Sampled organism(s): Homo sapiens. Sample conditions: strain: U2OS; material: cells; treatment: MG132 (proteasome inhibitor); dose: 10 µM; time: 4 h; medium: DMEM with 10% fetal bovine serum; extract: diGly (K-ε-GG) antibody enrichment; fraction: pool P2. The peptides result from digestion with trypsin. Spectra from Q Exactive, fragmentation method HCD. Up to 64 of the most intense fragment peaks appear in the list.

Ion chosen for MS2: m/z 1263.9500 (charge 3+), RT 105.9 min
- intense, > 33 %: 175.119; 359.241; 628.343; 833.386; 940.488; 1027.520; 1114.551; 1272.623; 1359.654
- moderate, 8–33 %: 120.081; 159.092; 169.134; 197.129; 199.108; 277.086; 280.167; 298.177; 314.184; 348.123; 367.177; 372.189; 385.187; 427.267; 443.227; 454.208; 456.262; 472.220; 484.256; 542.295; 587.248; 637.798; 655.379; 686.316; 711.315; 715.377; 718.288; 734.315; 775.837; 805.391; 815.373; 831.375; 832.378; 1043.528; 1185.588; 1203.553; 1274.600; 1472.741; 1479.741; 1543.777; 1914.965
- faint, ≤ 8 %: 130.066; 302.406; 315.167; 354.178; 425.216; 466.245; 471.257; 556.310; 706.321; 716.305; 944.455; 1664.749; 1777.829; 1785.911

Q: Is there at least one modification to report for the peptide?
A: Yes. On the peptide: oxidation on M12 and a diglycine remnant of ubiquitin on K18.

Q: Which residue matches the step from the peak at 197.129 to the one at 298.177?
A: Subtraction gives 101.048, which matches the residue mass of threonine (T) (101.048).

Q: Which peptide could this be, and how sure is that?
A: VPTWSDFPSWAM[Oxidation]ELLVEK[GG]AISSASSPQSPGDALR
Conf.: 0.99
Lower-ranked matches: none in contention

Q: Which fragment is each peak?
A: {"175.119": "y_1", "359.241": "y_3", "628.343": "y_6", "715.377": "y_7", "940.488": "y_9", "1027.520": "y_10", "1114.551": "y_11", "1185.588": "y_12", "1272.623": "y_13", "1359.654": "y_14", "1472.741": "y_15", "1543.777": "y_16", "1785.911": "y_17", "1914.965": "y_18", "197.129": "b_2", "298.177": "b_3", "484.256": "b_4", "686.316": "b_6", "833.386": "b_7", "1203.553": "b_10", "456.262": "y_4-H2O", "280.167": "b_3-H2O", "466.245": "b_4-H2O", "815.373": "b_7-H2O", "169.134": "a_2", "805.391": "a_7", "199.108": "internal-PT", "277.086": "internal-M[Oxidation]E", "314.184": "internal-K[GG]A", "348.123": "internal-AM[Oxidation]E", "354.178": "internal-EK[GG]-H2O", "367.177": "internal-PTW-H2O", "372.189": "internal-EK[GG]", "385.187": "internal-PTW", "425.216": "internal-EK[GG]A-H2O", "427.267": "internal-K[GG]AI", "443.227": "internal-EK[GG]A", "471.257": "internal-VEK[GG]", "472.220": "internal-PTWS", "542.295": "internal-VEK[GG]A", "556.310": "internal-EK[GG]AI", "587.248": "internal-PTWSD", "718.288": "internal-PSWAM[Oxidation]E", "734.315": "internal-PTWSDF", "120.081": "Imm-F", "159.092": "Imm-W"}